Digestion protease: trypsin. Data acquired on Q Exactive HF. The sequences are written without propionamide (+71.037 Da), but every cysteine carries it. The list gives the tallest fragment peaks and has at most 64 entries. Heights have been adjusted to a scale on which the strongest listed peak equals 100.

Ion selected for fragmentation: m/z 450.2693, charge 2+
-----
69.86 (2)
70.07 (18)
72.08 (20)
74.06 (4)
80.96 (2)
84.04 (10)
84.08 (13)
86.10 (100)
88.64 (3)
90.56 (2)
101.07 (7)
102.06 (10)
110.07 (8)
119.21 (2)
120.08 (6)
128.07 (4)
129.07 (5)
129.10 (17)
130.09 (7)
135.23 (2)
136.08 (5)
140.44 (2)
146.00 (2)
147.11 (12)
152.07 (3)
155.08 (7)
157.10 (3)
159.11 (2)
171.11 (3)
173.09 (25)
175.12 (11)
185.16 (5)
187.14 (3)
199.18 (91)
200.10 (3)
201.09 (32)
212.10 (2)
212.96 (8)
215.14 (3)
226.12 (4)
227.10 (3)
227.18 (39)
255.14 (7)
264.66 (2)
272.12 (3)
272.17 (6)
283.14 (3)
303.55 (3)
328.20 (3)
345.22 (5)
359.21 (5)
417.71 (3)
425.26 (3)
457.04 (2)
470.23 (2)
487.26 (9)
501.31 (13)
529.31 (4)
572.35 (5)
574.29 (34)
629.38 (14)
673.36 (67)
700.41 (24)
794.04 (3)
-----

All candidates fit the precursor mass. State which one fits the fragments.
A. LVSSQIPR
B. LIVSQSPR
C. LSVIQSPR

B, namely LIVSQSPR. Matched b and y fragment ions: 2 for A, 7 for B and 4 for C.

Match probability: 99%
Marked peaks:
- imm. L/I, 86.10
- a2, 199.18
- y6, 673.36
- b2, 227.18
- y5, 574.29
- imm. V, 72.08
- imm. P, 70.07
- y1, 175.12
- imm. Q-NH3, 84.04
- y4, 487.26
- imm. Q, 101.07
- y2-NH3, 255.14
- y2, 272.17
- y3, 359.21
- y4-NH3, 470.23